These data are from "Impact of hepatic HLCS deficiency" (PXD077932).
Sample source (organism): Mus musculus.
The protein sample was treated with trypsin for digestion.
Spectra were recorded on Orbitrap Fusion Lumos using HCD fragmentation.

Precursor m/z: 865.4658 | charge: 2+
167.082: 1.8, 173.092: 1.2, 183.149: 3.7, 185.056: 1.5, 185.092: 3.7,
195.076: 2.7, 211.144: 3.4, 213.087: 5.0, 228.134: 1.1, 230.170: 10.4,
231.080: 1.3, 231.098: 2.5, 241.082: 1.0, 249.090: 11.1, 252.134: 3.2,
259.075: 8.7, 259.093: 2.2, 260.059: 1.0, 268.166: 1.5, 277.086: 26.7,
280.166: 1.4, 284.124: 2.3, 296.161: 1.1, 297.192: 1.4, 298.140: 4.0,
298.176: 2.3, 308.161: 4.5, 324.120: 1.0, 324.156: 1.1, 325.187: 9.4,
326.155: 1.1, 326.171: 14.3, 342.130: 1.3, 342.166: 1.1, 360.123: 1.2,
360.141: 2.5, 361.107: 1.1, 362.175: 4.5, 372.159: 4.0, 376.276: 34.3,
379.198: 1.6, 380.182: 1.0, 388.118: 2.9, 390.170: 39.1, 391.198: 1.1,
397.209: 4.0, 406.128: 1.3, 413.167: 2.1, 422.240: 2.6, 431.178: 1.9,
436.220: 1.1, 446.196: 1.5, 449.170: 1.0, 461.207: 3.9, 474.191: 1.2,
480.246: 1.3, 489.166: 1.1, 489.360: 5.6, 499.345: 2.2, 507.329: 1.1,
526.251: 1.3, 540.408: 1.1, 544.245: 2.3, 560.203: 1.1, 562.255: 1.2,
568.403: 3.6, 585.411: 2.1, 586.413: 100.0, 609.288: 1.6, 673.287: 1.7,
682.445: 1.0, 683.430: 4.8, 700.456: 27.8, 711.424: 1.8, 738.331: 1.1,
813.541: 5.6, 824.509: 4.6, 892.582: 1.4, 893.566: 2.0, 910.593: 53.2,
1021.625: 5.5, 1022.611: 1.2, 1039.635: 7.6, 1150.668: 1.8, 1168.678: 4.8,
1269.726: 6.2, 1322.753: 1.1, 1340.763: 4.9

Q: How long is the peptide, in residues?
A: Number of residues: 13.

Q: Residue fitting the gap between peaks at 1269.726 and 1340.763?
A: The spacing comes out at 71.037. That corresponds to alanine (A), residue mass 71.037.

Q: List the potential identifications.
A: M(ox)EIATEEPLNPIK(tmt) - secure, 99%

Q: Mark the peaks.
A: y1 = 376.28, y2 = 489.36, y3 = 586.41, y4 = 700.46, y5 = 813.54, y6 = 910.59, y7 = 1039.64, y8 = 1168.68, y9 = 1269.73, y10 = 1340.76, b2 = 277.09, b3 = 390.17, b4 = 461.21, b5 = 562.26, y3-H2O = 568.40, y4-H2O = 682.45, y4-NH3 = 683.43, y6-NH3 = 893.57, y7-H2O = 1021.63, y7-NH3 = 1022.61, y8-H2O = 1150.67, y10-H2O = 1322.75, b2-CH4SO = 213.09, b2-H2O = 259.08, b3-CH4SO = 326.17, b3-H2O = 372.16, b4-CH4SO = 397.21, b5-H2O = 544.25, b6-H2O = 673.29, a2 = 249.09, a3 = 362.18, internal AT = 173.09, internal PL-CO = 183.15, internal PL = 211.14, internal LN = 228.13, internal TE = 231.10, internal EE-H2O = 241.08, internal EE = 259.09, internal PLN = 325.19, internal TEE-H2O = 342.13, internal TEE = 360.14, internal PLNP = 422.24, internal ATEE = 431.18, tag ion = 230.17

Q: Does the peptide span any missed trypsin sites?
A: Zero missed sites.

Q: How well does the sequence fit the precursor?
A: With a calculated m/z of 865.4658, the error comes to 0.0 ppm.